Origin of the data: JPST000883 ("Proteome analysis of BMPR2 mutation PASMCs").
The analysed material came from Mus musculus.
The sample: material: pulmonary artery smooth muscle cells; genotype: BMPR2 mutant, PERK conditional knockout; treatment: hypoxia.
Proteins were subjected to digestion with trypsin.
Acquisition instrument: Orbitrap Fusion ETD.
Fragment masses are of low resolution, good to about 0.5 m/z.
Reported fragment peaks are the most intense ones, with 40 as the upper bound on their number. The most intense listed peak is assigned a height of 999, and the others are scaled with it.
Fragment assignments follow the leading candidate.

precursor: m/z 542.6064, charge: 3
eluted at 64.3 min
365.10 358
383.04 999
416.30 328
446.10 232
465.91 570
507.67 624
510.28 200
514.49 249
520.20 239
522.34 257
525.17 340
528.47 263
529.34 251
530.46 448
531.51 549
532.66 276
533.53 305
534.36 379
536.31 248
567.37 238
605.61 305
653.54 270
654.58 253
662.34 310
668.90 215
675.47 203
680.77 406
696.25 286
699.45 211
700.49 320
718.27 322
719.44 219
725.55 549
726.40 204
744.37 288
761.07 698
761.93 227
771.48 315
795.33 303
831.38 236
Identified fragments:
ion	m/z
y5	510.28
y7	696.25
y8	795.33
b9	718.27
b10	831.38
b10++	416.30
b11++	465.91
b15++	668.90
b16++	725.55
b17++	761.07
a7	520.20
Potential peptides:
  SASTSGGGILVDAGYLAS (strong)
Modifications: none | Elemental formula: C69H112N18O27 | Mass error: +1.8 ppm | Matched intensity: 29% | Organism: Mus musculus | Neutral mass: 1624.797 Da | Residues the ladder does not order: S1-I9, D12-A13, G14-Y15